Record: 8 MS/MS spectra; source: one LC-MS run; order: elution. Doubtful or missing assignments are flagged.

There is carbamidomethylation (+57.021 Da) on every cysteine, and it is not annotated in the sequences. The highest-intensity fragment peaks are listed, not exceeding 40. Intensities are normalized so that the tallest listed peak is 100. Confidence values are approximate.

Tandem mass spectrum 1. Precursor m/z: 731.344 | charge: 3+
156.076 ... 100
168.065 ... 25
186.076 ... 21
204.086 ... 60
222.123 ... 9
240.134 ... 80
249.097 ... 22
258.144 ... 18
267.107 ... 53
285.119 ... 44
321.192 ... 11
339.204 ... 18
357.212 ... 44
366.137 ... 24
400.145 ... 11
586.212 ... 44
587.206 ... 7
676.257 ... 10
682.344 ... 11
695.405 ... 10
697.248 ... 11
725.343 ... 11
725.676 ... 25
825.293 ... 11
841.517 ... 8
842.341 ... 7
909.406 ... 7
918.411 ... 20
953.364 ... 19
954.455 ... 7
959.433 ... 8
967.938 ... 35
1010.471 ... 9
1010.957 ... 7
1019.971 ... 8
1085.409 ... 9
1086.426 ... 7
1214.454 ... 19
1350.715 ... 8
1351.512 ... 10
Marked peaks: y1 +H = 156.076; y2 +E = 285.119; y3 +D = 400.145; y5 +GE = 586.212; y9 = 1085.409; y10 +E = 1214.454; y11 +H = 1351.512; y11++ = 676.257; y15++ = 918.411; y16++ +V = 967.938; b2 +Q[+0.9840]K = 258.144; b3 +V = 357.212; b7 = 841.517; b16++ = 954.455; y2-H2O = 267.107; y6-NH3 = 697.248; y7-NH3 = 825.293; y8-NH3 = 953.364; y15-H2O++ = 909.406; y16-NH3++ = 959.433; b2-H2O = 240.134; b3-H2O = 339.204; b6-H2O = 695.405; b17-NH3++ = 1010.471; parent-H2O+++ = 725.343; parent-NH3+++ = 725.676
Best match: Q[+0.9840]KVEKVKHEDQQQGEDEH
Certainty: secure, 99%
Molecular formula: C90H142N28O36
Monoisotopic mass: 2191.0142 Da
Bond coverage: 9 of 17
Protein match: Beta-casein (CSN2, P05814)

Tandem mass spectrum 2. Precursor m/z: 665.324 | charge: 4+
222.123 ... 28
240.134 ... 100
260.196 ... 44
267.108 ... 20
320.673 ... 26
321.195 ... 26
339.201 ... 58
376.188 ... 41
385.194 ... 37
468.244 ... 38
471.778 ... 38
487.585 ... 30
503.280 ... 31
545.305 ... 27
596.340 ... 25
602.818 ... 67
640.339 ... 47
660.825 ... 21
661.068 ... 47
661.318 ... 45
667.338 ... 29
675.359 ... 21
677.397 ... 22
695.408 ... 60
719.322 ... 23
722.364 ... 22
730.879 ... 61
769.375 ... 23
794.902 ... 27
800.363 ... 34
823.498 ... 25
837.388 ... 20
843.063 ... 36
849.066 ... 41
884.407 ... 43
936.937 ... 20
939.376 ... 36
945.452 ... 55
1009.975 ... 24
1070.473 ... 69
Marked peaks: y2 +KI = 260.196; y4 +QD = 503.280; y5 +H = 640.339; y5++ = 320.673; y6 +E = 769.375; y6++ = 385.194; y7 +D = 884.407; y9 +GE = 1070.473; b2 +[-17.0265]-QK = 240.134; b3 +V = 339.201; b4 +E = 468.244; b5 +K = 596.340; b6 +V = 695.408; b7 +K = 823.498; b9++ +HE = 545.305; b10++ +D = 602.818; b12++ +QQ = 730.879; b12+++ = 487.585; b13++ +Q = 794.902; b16++ +GED = 945.452; b17++ +E = 1009.975; b20+++ +HQD = 800.363; b21+++ +K = 843.063; y6-H2O++ = 376.188; b2-H2O = 222.123; b3-H2O = 321.195; b6-H2O = 677.397; b8-H2O++ = 471.778; b12-NH3++ = 722.364; b16-NH3++ = 936.937; parent-H2O++++ = 660.825; parent-NH3++++ = 661.068; internal HE = 267.108; parent-NH3++++ isotope = 661.318
Best match: [-17.0265]-QKVEKVKHEDQQQGEDEHQDKI
Certainty: secure, 99%
Molecular formula: C111H176N34O42
Monoisotopic mass: 2657.2681 Da
Bond coverage: 16 of 21
Protein match: Beta-casein (CSN2, P05814)

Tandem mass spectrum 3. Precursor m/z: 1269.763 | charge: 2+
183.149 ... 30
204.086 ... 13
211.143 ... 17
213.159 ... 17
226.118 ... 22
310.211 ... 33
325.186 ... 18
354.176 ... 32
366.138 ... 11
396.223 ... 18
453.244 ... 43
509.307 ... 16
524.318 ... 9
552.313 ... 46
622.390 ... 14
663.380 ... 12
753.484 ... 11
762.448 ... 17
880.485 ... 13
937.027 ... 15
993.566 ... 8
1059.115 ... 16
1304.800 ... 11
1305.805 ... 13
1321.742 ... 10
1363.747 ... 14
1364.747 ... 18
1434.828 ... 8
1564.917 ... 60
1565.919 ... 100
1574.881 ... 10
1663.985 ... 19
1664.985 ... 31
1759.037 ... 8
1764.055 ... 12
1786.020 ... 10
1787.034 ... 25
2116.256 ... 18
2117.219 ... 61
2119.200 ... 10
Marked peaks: y7 = 753.484; y12 = 1304.800; y14 +PY = 1564.917; y15 +V = 1663.985; b2 +VL = 213.159; b3 +P = 310.211; b16 = 1786.020; internal PVQ = 325.186; internal PQQ = 354.176; internal PVQA = 396.223; internal PQQV = 453.244; internal PVQAL = 509.307; internal PQQVV = 552.313; internal PVQALL = 622.390; internal PIPQQV = 663.380; y12 isotope = 1305.805; y14 isotope = 1565.919; y15 isotope = 1664.985
Best match: VLPIPQQVVPYPQRAVPVQALLL
Certainty: probable, 90%
Molecular formula: C121H200N30O29
Monoisotopic mass: 2537.5098 Da
Bond coverage: 6 of 22
Protein match: Beta-casein (CSN2, P05814)

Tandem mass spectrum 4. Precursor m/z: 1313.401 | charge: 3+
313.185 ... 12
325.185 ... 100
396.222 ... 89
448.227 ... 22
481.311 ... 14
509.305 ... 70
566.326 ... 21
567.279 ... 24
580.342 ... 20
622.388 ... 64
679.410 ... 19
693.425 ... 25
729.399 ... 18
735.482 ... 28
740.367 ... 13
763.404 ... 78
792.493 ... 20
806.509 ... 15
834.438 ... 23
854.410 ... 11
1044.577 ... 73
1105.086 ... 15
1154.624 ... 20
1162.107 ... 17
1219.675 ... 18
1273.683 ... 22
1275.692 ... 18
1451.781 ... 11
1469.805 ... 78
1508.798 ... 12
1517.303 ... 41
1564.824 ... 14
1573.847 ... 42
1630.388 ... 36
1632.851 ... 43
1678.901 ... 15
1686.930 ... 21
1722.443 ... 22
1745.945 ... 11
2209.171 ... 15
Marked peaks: y7 = 763.404; y8 +A = 834.438; y10 +PL = 1044.577; y12 +TQ = 1273.683; y14 +PV = 1469.805; y15 +Y = 1632.851; y16 +I = 1745.945; y20 = 2209.171; y20++ = 1105.086; y21++ +N = 1162.107; y27++ = 1517.303; y28++ +L = 1573.847; y29++ +L = 1630.388; y30++ +L = 1686.930; y31++ +A = 1722.443; b6 = 566.326; b7 +L = 679.410; b8 +L = 792.493; y11-H2O = 1154.624; y14-H2O = 1451.781; y27-NH3++ = 1508.798; internal QAL = 313.185; internal PVQ = 325.185; internal PVQA = 396.222; internal PVHN = 448.227; internal PVQAL = 509.305; internal PVQALL = 622.388; internal PTHQIY = 740.367
Best match: AVPVQALLLNQELLLNPTHQIYPVTQPLAPVHNPIS
Certainty: probable, 90%
Molecular formula: C182H293N47O50
Monoisotopic mass: 3937.1829 Da
Bond coverage: 14 of 35
Protein match: Beta-casein (CSN2, P05814)

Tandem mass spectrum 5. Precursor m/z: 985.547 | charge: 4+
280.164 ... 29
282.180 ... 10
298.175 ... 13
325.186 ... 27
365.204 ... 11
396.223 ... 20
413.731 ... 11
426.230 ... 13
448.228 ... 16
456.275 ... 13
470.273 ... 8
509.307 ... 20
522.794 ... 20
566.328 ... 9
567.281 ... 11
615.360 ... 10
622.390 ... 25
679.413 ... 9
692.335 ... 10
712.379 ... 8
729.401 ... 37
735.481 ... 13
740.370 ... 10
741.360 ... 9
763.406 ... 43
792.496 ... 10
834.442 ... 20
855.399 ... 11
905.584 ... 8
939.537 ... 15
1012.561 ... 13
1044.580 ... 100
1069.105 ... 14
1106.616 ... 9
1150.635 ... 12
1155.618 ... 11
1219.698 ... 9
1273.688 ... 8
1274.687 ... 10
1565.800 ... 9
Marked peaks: y5 = 567.281; y7 +PV = 763.406; y8 +A = 834.442; y10 +PL = 1044.580; y10++ = 522.794; y12 +TQ = 1273.688; b6 = 566.328; b7 +L = 679.413; b8 +L = 792.496; b9 +L = 905.584; y3-H2O = 298.175; y11-NH3 = 1155.618; internal PLA = 282.180; internal PVQ = 325.186; internal PVQA = 396.223; internal PVTQ = 426.230; internal PVHN = 448.228; internal PVQAL = 509.307; internal PLAPVH = 615.360; internal PVQALL = 622.390; internal PTHQIY = 740.370; y12 isotope = 1274.687
Best match: AVPVQALLLNQELLLN[+0.9840]PTHQIYPVTQPLAPVHNPIS
Certainty: outside chance, 25%
Lower-ranked matches: AVPVQALLLN[+0.9840]QELLLNPTHQIYPVTQPLAPVHNPIS, outside chance, 20%; AVPVQALLLNQELLLNPTHQ[+0.9840]IYPVTQPLAPVHNPIS, outside chance, 15%; AVPVQALLLNQ[+0.9840]ELLLNPTHQIYPVTQPLAPVHNPIS, outside chance, 15%; other, outside chance, 25%
The fragments leave the site open.

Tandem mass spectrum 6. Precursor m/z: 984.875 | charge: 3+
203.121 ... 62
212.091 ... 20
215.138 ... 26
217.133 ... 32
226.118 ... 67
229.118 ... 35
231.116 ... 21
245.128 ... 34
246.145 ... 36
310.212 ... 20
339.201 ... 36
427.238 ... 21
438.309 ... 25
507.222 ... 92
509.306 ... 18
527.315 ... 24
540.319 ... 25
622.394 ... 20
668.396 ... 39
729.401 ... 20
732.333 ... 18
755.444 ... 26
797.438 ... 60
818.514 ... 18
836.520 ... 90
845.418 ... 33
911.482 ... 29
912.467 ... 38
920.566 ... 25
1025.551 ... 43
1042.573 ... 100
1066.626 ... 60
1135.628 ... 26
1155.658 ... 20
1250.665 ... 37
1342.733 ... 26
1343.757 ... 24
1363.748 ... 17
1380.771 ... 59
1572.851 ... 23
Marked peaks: y2 +NL = 246.145; y9 = 1042.573; y10 +I = 1155.658; y12 +PQ = 1380.771; b2 +VM = 231.116; b4 +PV = 427.238; b5 +L = 540.319; b7 +KS = 755.444; b10 +PTI = 1066.626; b13++ +PFF = 729.401; b14 +D = 1572.851; y2-NH3 = 229.118; y9-NH3 = 1025.551; y12-NH3 = 1363.748; a2 = 203.121; internal PVL = 310.212; internal PQI = 339.201; internal PVLK = 438.309; internal PFFD = 507.222; internal PVLKSP = 622.394; internal PKLTDL = 668.396; internal PFFDPQ = 732.333
Best match: VMPVLKSPTIPFFDPQIPKLTDLENL
Certainty: probable, 90%
Molecular formula: C139H222N30O38S
Monoisotopic mass: 2951.6082 Da
Bond coverage: 10 of 25
Protein match: Beta-casein (CSN2, P05814)

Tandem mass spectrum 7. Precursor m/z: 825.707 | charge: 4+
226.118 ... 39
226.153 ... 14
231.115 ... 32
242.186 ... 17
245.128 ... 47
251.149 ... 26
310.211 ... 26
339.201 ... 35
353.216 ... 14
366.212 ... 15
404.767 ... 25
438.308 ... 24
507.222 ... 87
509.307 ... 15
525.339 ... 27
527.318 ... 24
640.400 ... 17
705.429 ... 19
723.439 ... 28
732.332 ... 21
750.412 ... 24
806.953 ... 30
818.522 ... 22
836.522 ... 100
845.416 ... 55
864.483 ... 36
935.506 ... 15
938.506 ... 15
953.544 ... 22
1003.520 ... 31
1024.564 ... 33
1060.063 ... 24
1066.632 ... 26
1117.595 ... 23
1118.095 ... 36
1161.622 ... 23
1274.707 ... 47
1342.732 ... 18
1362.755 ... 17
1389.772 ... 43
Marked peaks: y3 +HLP = 366.212; y12 = 1389.772; y15++ +PQI = 864.483; y19++ = 1117.595; b2 +VM = 231.115; b9 = 953.544; b10 +I = 1066.632; b27+++ = 1024.564; y11-H2O = 1274.707; y14-H2O++ = 806.953; y18-H2O++ = 1060.063; internal PVL = 310.211; internal PQI = 339.201; internal PVLK = 438.308; internal PFFD = 507.222; internal PVLKS = 525.339; internal PFFDPQ = 732.332; y19++ isotope = 1118.095
Best match: VMPVLKSPTIPFFDPQIPKLTDLENLHLP
Certainty: probable, 90%
Molecular formula: C156H247N35O41S
Monoisotopic mass: 3298.8039 Da
Bond coverage: 7 of 28
Protein match: Beta-casein (CSN2, P05814)

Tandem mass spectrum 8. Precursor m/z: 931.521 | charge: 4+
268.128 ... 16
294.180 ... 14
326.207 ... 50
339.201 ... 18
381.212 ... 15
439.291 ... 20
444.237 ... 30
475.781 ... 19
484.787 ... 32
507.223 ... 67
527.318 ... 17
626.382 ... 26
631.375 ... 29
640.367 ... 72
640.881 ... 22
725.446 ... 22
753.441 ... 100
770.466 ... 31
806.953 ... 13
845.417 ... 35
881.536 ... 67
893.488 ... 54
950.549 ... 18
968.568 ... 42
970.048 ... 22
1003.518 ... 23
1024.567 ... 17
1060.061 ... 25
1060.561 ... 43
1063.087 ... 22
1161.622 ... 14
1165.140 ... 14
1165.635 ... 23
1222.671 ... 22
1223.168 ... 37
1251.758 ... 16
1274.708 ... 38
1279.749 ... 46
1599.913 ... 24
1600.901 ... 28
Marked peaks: y3 +PLP = 326.207; y4 +L = 439.291; y14 = 1599.913; y21++ = 1222.671; b4 = 444.237; b7 +PVL = 753.441; b8 +K = 881.536; b9 +S = 968.568; b9++ = 484.787; b12 +PTI = 1279.749; b16++ = 893.488; b31+++ = 1165.635; b9-H2O = 950.549; b9-H2O++ = 475.781; b12-H2O++ = 631.375; a7 = 725.446; a12 = 1251.758; internal PQI = 339.201; internal PFFD = 507.223; y21++ isotope = 1223.168
Best match: GRVMPVLKSPTIPFFDPQIPKLTDLENLHLPLP
Certainty: probable, 90%
Molecular formula: C175H280N42O45S
Monoisotopic mass: 3722.0633 Da
Bond coverage: 10 of 32
Protein match: Beta-casein (CSN2, P05814)

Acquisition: The origin of the sample is Homo sapiens. Sample details: material: breast milk. Peptides were fragmented with HCD.